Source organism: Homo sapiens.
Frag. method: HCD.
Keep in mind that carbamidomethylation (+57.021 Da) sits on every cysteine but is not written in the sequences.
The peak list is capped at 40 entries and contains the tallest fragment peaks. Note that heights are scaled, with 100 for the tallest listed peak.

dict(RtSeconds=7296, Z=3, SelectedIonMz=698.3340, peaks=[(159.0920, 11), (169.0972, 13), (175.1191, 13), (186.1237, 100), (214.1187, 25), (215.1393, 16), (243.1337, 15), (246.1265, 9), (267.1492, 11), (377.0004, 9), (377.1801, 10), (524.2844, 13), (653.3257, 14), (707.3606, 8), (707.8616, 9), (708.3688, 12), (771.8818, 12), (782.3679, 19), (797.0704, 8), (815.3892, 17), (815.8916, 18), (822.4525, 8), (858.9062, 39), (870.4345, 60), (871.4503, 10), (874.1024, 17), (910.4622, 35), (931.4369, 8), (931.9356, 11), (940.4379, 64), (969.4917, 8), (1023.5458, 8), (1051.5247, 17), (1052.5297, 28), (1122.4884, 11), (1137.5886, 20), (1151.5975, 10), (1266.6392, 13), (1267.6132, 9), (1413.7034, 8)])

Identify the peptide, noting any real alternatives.
NVYSSEFENIKEEYSVR, firm, 99%

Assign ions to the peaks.
175.1191 y1; 186.1237 a2; 214.1187 b2; 377.1801 b3; 524.2844 y4; 653.3257 y5; 707.3606 y11(2+); 707.8616 y11(2+) 13C; 708.3688 y11(2+) 13C2; 771.8818 y12(2+); 782.3679 y6; 815.3892 y13(2+); 815.8916 y13(2+) 13C; 858.9062 y14(2+); 910.4622 y7; 931.4369 y15-18(2+); 931.9356 y15-18(2+) 13C; 940.4379 y15(2+); 1023.5458 y8; 1137.5886 y9; 1266.6392 y10; 1413.7034 y11

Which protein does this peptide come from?
Protein disulfide-isomerase A5 (PDIA5, Q14554), residues 209 to 225.